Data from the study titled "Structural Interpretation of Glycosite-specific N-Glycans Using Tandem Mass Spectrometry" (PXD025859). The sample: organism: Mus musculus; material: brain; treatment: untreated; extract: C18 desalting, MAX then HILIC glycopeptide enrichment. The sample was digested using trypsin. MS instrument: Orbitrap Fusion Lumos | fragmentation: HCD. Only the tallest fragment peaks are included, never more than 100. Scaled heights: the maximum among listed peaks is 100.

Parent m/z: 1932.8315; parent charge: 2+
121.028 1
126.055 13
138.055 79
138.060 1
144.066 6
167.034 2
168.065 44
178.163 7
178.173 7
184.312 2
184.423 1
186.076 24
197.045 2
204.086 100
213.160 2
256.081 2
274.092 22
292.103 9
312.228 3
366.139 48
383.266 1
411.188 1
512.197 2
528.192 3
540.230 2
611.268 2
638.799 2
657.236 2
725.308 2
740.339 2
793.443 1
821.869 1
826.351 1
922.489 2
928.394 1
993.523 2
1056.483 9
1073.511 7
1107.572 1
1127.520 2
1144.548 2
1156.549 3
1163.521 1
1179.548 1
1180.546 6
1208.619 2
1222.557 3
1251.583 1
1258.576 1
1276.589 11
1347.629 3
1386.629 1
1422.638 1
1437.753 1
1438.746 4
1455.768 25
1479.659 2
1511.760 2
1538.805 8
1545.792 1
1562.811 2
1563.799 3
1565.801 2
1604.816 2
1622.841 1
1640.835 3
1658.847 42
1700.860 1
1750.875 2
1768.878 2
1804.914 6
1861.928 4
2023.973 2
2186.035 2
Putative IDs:
#1 VLVAPPSEEANTTK carrying about 2409 Da of N-glycan of unsettled composition (confidence 0.90)
Fragment assignments: {"y10": 1073.51, "y11 +A": 1144.55, "b2 +VL": 213.16, "b3 +V": 312.23, "b4 +A": 383.27, "b8": 793.44, "b9 +E": 922.49, "b10 +A": 993.52, "b11 +N": 1107.57, "b12 +T": 1208.62, "y10-NH3": 1056.48, "y11-NH3": 1127.52, "HexNAc fragment oxonium": 138.06, "HexNAc fragment oxonium": 144.07, "HexNAc-2H2O oxonium": 168.07, "HexNAc-H2O oxonium": 186.08, "HexNAc oxonium": 204.09, "NeuAc-H2O oxonium": 274.09, "NeuAc oxonium": 292.10, "HexHexNAc oxonium": 366.14, "HexHexNAcFuc oxonium": 512.20, "Hex2HexNAc oxonium": 528.19, "HexHexNAcNeuAc oxonium": 657.24, "Y0": 1455.77, "Y1": 1658.85, "Y1+Fuc": 1804.91, "Y2": 1861.93, "Y3": 2023.97, "Y4": 2186.04, "internal PPSE": 411.19, "internal PPSEE": 540.23, "internal PPSEEA": 611.27}